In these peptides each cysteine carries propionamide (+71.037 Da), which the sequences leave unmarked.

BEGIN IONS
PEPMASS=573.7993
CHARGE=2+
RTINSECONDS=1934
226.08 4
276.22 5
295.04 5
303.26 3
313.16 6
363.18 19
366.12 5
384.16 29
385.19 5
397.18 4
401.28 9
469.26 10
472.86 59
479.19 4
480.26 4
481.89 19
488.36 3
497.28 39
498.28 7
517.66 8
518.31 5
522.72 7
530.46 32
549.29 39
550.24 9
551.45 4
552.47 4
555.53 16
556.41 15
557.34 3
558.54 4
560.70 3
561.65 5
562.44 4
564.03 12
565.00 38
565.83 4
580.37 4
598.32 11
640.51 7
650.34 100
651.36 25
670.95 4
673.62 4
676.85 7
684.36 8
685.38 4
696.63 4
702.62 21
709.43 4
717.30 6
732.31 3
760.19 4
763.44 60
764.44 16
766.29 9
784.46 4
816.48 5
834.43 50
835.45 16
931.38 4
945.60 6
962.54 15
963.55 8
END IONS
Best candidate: SPQAITWSTR
P(correct): 99%
Mods: none; Molecular formula: C50H79N15O16; Theoretical neutral mass: 1145.5829 Da; Precursor error: +1.0 ppm; Matched intensity: 67%; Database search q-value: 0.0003
Peak identities: 650.34 is y5, 763.44 is y6, 834.43 is y7, 549.29 is y4, 497.28 is b5, 565.00 is p-H2O++, 530.46 is y9++, 384.16 is b4, 651.36 is y5 M+1, 481.89 is y8++, 363.18 is y3, 835.45 is y7 M+1, 764.44 is y6 M+1, 962.54 is y8, 598.32 is b6, 469.26 is a5, 550.24 is y4 M+1, 963.55 is y8 M+1, 498.28 is b5 M+1, 313.16 is b3, 366.12 is b4-H2O, 385.19 is b4 M+1, 816.48 is y7-H2O, 276.22 is y2, 479.19 is b5-H2O, 580.37 is b6-H2O, 784.46 is b7

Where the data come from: Experimental condition: run type: fraction series; organism: Methanosaeta and Candidatus Velamenicoccus archaeovorus (enrichment culture); material: cells; medium: methanogenic medium with limonene as carbon source; fraction: gel slice 02. The enzyme used for digestion was trypsin. The peptide ions were fragmented by CID; the mass spectrometer was LTQ Orbitrap Velos. Fragment masses are of low resolution, good to about 0.5 m/z.